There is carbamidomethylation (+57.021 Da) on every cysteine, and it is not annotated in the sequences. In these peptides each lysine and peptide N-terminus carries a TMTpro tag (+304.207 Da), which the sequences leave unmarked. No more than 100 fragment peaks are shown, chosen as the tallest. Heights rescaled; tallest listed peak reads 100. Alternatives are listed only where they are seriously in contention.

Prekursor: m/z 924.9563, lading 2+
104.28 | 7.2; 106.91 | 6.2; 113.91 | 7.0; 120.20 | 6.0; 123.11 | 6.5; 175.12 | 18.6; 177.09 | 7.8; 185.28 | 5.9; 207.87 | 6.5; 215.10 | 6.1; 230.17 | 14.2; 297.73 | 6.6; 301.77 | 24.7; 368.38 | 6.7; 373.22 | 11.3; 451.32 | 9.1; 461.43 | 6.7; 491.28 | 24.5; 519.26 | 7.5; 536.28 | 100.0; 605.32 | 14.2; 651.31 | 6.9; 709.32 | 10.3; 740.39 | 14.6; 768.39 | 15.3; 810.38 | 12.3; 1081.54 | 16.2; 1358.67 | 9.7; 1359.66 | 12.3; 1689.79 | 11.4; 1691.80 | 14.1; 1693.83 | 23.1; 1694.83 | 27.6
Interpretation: ADNYPYGIDYPTR
Certainty: 99%
Modified residues: only the fixed ones | Chemical formula: C78[13C]7H122N18[15N]2O26 | Calculated mass: 1847.9015 Da | Precursor mass error: -1.8 ppm | Matched intensity: 47% | Bonds covered: 7 of 12 | Residues whose order the peaks leave open: A1-D2, P5-I8, P11-T12
Peak assignments: 536.28 [y_4]; 491.28 [b_2]; 175.12 [y_1]; 768.39 [b_4]; 740.39 [a_4]; 605.32 [b_3]; 373.22 [y_3]; 709.32 [int PYGIDY]; 519.26 [y_4-NH3]; 651.31 [y_5]

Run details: Taxonomy: Arabidopsis thaliana. Protease for the digest: trypsin. Setup: Q Exactive HF, HCD.